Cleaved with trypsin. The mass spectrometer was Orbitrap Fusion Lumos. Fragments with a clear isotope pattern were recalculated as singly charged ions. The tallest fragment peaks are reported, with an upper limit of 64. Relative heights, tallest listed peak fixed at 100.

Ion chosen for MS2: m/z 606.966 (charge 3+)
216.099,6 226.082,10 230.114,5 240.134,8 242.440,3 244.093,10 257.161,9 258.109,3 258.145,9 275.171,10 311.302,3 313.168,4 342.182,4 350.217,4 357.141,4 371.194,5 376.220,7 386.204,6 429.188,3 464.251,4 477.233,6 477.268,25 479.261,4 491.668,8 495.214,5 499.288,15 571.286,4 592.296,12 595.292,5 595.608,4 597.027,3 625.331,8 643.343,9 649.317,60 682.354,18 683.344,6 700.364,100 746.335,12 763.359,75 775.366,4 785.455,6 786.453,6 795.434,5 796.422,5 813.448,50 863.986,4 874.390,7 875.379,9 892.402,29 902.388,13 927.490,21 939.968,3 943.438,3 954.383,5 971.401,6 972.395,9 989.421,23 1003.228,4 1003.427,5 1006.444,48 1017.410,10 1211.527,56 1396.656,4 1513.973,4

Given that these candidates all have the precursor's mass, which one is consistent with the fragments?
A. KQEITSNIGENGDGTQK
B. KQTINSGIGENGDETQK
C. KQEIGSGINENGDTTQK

C, which is KQEIGSGINENGDTTQK.

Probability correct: 0.99
Assigned peaks: 216.099 [internal NE-28] | 226.082 [internal NE-18] | 230.114 [internal TQ] | 240.134 [b2-17] | 244.093 [internal NE] | 257.161 [b2] | 258.109 [internal QE] | 258.145 [y2-17] | 275.171 [y2] | 313.168 [b6-18^2] | 371.194 [internal QEI] | 376.220 [y3] | 386.204 [b3] | 464.251 [b9^2] | 477.268 [y4] | 495.214 [y9-17^2] | 499.288 [b4] | 592.296 [y5] | 625.331 [b6-18] | 643.343 [b6] | 649.317 [y6] | 682.354 [b7-18] | 683.344 [b7-17] | 700.364 [b7] | 746.335 [y7-17] | 763.359 [y7] | 785.455 [a8] | 786.453 [a8 13C] | 795.434 [b8-18] | 796.422 [b8-17] | 813.448 [b8] | 874.390 [y8-18] | 875.379 [y8-17] | 892.402 [y8] | 927.490 [b9] | 989.421 [y9-17] | 1006.444 [y9]